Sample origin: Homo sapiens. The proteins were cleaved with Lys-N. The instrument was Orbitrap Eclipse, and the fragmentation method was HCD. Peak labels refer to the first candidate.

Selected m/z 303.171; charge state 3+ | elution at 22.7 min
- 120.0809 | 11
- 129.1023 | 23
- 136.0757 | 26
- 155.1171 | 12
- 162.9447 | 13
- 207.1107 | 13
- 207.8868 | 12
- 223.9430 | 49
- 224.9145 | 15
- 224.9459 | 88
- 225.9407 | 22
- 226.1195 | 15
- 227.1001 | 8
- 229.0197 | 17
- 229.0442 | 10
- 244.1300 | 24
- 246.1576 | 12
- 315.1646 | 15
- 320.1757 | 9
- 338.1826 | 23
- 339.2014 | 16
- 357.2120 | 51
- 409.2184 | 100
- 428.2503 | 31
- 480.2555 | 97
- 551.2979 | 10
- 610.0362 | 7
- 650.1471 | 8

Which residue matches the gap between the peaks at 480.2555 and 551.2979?
gap=71.0424; residue=alanine (A); residue mass=71.0371

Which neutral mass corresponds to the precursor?
That works out to 906.491 Da: (m/z − 1.00728) × 3.

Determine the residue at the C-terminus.
Alanine (A).

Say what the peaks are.
246.16: y2 | 409.22: y3 | 480.26: y4 | 551.30: y5 | 244.13: b2 | 357.21: b3 | 428.25: b4 | 226.12: b2-H2O | 227.10: b2-NH3 | 339.20: b3-H2O | 136.08: imm(Y)

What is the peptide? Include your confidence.
KDIAAYRA
Certainty: very strong

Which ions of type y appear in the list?
y2, y3, y4 and y5.

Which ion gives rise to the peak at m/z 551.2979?
m/z 551.2979 is due to y5, that is, the last 5 residues (AAYRA), charge 1+.

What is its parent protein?
High mobility group protein B1 (HMGB1, P09429), residues 157 to 164 (other genes whose proteins hold it: 2).

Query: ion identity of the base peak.
m/z 409.2184 is y3: the last 3 residues (YRA), charge 1+.